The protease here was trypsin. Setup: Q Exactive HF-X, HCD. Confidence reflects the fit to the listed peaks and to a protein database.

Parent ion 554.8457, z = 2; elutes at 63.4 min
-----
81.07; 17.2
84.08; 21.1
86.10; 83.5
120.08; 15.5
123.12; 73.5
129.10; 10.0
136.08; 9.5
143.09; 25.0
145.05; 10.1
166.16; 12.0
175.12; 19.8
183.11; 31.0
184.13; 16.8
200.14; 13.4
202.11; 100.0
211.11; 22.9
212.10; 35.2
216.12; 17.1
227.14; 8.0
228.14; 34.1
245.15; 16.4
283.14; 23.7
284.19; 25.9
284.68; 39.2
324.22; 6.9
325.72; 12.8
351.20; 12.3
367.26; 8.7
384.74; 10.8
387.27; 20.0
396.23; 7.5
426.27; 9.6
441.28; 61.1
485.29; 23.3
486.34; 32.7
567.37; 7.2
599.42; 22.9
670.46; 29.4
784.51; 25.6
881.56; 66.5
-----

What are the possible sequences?
LNPNALVVLR (confidence 0.99)

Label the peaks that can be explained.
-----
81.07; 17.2 ?
84.08; 21.1 ?
86.10; 83.5 imm. L/I
120.08; 15.5 ?
123.12; 73.5 ?
129.10; 10.0 ?
136.08; 9.5 ?
143.09; 25.0 ?
145.05; 10.1 ?
166.16; 12.0 ?
175.12; 19.8 y1+
183.11; 31.0 ?
184.13; 16.8 ?
200.14; 13.4 a2+
202.11; 100.0 ?
211.11; 22.9 b2-NH3+
212.10; 35.2 int. NP
216.12; 17.1 ?
227.14; 8.0 ?
228.14; 34.1 b2+
245.15; 16.4 ?
283.14; 23.7 int. PNA
284.19; 25.9 ?
284.68; 39.2 ?
324.22; 6.9 ?
325.72; 12.8 ?
351.20; 12.3 ?
367.26; 8.7 ?
384.74; 10.8 ?
387.27; 20.0 y3+
396.23; 7.5 int. PNAL
426.27; 9.6 ?
441.28; 61.1 y8++
485.29; 23.3 ?
486.34; 32.7 y4+
567.37; 7.2 ?
599.42; 22.9 y5+
670.46; 29.4 y6+
784.51; 25.6 y7+
881.56; 66.5 y8+
-----

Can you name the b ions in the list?
b2.

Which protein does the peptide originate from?
Uncharacterized protein (Esi_0016_0019, D7FLH0), residues 238 to 247.